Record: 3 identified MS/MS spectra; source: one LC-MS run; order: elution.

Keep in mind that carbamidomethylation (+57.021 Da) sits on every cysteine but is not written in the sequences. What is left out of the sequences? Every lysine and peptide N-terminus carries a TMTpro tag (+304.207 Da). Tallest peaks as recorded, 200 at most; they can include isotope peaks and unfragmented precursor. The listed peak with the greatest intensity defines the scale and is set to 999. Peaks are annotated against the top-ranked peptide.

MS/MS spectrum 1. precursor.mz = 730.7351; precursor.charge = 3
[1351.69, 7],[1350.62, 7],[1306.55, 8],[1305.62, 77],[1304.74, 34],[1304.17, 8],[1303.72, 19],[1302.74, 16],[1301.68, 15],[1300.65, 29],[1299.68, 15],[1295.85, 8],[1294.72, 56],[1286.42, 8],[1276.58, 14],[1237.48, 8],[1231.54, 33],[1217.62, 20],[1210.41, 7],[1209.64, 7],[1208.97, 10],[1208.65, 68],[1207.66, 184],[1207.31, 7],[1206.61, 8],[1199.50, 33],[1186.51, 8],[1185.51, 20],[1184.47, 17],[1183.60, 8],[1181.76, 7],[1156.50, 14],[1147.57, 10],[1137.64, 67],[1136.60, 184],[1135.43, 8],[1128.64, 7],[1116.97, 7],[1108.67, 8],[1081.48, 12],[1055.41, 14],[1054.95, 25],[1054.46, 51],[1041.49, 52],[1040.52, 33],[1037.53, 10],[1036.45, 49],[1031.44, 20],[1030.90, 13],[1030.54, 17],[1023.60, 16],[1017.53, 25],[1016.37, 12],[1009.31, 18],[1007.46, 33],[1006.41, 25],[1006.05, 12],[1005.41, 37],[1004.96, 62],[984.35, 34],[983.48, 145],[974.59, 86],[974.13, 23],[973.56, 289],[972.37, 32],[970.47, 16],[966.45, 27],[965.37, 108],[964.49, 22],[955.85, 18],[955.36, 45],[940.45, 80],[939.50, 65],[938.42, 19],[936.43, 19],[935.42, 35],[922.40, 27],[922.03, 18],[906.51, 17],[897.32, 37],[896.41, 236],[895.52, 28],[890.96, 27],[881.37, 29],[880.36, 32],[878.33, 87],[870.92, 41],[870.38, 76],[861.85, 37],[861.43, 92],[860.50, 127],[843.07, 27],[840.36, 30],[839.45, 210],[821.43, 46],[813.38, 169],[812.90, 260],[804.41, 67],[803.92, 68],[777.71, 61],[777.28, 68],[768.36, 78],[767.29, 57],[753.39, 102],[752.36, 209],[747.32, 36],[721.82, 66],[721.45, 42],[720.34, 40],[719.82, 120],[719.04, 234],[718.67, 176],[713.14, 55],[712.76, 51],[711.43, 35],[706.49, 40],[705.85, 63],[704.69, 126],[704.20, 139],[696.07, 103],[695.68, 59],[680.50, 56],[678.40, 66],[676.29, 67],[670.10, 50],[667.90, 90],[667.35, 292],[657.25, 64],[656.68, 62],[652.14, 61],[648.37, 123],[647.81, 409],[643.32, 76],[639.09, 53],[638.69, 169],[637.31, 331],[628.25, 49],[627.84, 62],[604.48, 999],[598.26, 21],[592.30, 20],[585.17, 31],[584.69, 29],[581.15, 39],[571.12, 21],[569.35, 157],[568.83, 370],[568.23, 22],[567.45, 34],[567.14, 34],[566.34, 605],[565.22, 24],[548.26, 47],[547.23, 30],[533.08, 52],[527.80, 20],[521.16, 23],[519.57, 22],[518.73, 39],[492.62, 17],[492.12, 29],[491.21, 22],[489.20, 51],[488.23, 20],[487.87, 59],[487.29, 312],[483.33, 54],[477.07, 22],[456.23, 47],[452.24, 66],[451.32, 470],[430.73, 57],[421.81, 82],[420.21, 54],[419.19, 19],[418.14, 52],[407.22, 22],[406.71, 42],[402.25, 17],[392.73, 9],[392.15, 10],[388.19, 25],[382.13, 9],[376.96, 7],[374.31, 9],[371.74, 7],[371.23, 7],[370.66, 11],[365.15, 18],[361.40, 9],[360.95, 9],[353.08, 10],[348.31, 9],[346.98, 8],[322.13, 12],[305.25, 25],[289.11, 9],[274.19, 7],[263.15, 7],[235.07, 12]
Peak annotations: 451.32 y1 +K, 566.34 y2 +D, 637.31 y3 +A, 752.36 y4 +D, 839.45 y5 +S, 896.41 y6 +G, 983.48 y7 +S, 1054.46 y8 +A, 1217.62 y9 +Y, 547.23 b2 +NQ, 747.32 b4 +IS, 860.50 b5 +L, 973.56 b6 +L, 487.29 b6(2+), 1136.60 b7 +Y, 568.83 b7(2+), 1207.66 b8 +A, 604.48 b8(2+), 1294.72 b9 +S, 647.81 b9(2+), 812.90 b13(2+), 548.26 y2-18, 821.43 y5-18, 643.32 b3-17, 667.35 b10-18(2+), 452.24 y1 iso1, 567.14 y2 iso1, 753.39 y4 iso1, 840.36 y5 iso1, 897.32 y6 iso1, 984.35 y7 iso1, 1137.64 b7 iso1, 1208.65 b8 iso1, 1295.85 b9 iso1
Hits:
* NQISLLYASGSDADK (secure)
Precursor mass error: +0.4 ppm
Share of listed intensity explained: 50%
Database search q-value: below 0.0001

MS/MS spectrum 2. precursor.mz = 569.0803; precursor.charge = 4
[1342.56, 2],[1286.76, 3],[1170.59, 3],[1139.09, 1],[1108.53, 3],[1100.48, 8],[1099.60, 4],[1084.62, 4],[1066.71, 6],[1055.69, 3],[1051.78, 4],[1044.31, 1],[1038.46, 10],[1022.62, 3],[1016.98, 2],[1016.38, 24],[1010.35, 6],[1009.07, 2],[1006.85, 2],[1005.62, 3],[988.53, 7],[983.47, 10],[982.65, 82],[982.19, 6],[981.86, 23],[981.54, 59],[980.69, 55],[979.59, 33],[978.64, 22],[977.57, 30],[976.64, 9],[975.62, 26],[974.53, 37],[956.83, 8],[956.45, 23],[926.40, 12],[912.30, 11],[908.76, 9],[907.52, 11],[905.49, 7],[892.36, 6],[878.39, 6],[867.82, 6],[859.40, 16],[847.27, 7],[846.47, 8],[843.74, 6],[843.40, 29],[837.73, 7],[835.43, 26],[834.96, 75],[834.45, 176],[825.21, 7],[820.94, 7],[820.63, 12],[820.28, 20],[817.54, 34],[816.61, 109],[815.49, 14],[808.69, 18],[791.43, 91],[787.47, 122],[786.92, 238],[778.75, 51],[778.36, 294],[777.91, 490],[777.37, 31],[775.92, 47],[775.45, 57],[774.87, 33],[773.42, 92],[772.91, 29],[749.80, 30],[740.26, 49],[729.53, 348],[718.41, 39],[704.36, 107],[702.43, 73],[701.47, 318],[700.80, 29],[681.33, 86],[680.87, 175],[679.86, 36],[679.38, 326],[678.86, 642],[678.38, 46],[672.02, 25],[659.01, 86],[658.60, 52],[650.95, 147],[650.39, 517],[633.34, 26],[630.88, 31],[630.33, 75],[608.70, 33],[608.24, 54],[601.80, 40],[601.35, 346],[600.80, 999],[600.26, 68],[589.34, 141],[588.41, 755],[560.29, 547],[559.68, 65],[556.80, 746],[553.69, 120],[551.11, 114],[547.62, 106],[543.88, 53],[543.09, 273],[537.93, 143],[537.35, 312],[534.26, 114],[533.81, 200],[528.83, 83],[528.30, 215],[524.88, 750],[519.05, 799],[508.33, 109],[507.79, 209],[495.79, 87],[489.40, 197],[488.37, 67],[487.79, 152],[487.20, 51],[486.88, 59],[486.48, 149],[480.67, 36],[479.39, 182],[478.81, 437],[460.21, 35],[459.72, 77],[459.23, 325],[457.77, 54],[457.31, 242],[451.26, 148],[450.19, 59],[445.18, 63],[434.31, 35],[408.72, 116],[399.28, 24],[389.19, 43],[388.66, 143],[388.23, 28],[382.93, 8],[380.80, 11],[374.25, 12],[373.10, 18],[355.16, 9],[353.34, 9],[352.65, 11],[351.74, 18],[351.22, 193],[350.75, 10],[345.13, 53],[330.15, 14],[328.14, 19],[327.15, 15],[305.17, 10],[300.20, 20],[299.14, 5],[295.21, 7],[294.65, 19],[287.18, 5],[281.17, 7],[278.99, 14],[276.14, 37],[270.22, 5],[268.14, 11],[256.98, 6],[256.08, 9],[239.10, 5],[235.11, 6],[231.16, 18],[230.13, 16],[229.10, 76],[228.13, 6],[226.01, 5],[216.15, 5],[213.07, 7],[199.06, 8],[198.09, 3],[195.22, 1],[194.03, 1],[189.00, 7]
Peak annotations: 451.26 y1 +K, 679.38 y3 +DL, 388.66 y4(2+) +P, 457.31 y5(2+) +H, 507.79 y6(2+) +T, 600.80 y8(2+) +DA, 650.39 y9(2+) +V, 678.86 y10(2+) +G, 729.53 y11(2+) +T, 786.92 y12(2+) +D, 843.40 y13(2+) +L, 489.40 b2 +IA, 588.41 b3 +V, 701.47 b4 +L, 816.61 b5 +D, 974.53 b7 +TG, 537.35 b8(2+) +V, 630.33 b10(2+) +DA, 680.87 b11(2+) +T, 834.45 y13-18(2+), 528.30 b8-18(2+), 560.29 a3, 589.34 b3 iso1, 702.43 b4 iso1, 817.54 b5 iso1, 975.62 b7 iso1
Hits:
* IAVLDTGVDATHPDLK (secure)
Precursor mass error: -0.1 ppm
Share of listed intensity explained: 42%
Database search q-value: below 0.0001

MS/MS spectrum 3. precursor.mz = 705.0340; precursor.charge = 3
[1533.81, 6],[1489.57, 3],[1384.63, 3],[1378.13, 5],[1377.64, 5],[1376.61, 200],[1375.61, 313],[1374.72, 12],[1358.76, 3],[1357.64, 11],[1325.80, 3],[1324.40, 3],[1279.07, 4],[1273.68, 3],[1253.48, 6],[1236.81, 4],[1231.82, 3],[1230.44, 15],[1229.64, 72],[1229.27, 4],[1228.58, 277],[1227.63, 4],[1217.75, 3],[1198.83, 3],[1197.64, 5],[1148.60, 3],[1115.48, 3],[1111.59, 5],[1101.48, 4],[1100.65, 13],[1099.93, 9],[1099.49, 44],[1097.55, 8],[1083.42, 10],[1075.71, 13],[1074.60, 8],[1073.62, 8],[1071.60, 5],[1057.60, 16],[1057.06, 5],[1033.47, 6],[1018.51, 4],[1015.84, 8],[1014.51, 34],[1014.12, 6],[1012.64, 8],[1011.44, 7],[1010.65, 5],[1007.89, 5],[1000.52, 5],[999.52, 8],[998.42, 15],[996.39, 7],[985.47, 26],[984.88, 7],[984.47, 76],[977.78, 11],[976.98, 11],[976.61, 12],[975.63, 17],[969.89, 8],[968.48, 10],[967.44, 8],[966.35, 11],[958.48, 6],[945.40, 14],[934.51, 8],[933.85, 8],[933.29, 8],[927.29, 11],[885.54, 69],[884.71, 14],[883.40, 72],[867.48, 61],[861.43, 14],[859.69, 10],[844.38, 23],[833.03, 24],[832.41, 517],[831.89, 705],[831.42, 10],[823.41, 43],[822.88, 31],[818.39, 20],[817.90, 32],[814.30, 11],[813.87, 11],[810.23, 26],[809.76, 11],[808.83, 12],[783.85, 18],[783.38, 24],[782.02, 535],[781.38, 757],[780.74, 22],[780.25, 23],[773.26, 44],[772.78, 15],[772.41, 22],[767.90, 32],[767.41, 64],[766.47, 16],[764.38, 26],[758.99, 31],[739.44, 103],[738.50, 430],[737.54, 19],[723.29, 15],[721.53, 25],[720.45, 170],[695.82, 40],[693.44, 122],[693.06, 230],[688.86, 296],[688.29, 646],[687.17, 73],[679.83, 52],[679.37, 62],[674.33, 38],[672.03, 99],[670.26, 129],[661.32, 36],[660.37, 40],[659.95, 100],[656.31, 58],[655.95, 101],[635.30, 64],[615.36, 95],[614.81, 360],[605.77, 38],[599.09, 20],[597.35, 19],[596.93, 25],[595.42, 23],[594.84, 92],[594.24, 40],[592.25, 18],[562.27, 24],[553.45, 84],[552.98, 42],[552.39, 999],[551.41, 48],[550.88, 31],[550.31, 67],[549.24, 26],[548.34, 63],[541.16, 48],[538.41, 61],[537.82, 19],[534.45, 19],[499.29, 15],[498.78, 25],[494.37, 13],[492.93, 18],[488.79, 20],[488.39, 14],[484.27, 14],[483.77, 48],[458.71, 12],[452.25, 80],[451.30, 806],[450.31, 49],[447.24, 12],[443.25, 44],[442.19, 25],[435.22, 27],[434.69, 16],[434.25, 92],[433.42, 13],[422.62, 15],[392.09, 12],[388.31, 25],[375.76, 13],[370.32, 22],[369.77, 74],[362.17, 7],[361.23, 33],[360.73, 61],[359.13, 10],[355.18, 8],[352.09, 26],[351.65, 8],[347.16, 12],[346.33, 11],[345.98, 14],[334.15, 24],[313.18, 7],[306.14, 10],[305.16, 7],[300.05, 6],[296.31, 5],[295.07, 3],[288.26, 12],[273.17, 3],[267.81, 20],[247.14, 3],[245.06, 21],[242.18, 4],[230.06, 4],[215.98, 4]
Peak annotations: 451.30 y1 +K, 552.39 y2 +T, 738.50 y3 +W, 369.77 y3(2+), 885.54 y4 +F, 443.25 y4(2+), 1014.51 y5 +E, 783.38 y10(2+), 548.34 b2 +GW, 635.30 b3 +S, 883.40 b5 +FT, 984.47 b6 +T, 1099.49 b7 +D, 550.31 b7(2+), 1228.58 b8 +E, 614.81 b8(2+), 1375.61 b9 +F, 688.29 b9(2+), 781.38 b10(2+) +W, 831.89 b11(2+) +T, 434.25 y1-17, 720.45 y3-18, 764.38 b4-18, 483.77 b6-18(2+), 822.88 b11-18(2+), 334.15 a1, 452.25 y1 iso1, 549.24 b2 iso1, 721.53 y3-18 iso1, 739.44 y3 iso1, 1376.61 b9 iso1
Hits:
* GWSFTTDEFWTK (secure)
Precursor mass error: -0.6 ppm
Share of listed intensity explained: 57%
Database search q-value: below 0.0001

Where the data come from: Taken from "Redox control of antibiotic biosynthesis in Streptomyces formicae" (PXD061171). Species: Streptomyces formicae. Recorded for this sample: material: whole-cell biomass; medium: SFM agar; time: 5 days growth. Digestion protease: trypsin. Acquisition: CID on Orbitrap Eclipse. Fragment m/z values are accurate only to about 0.5.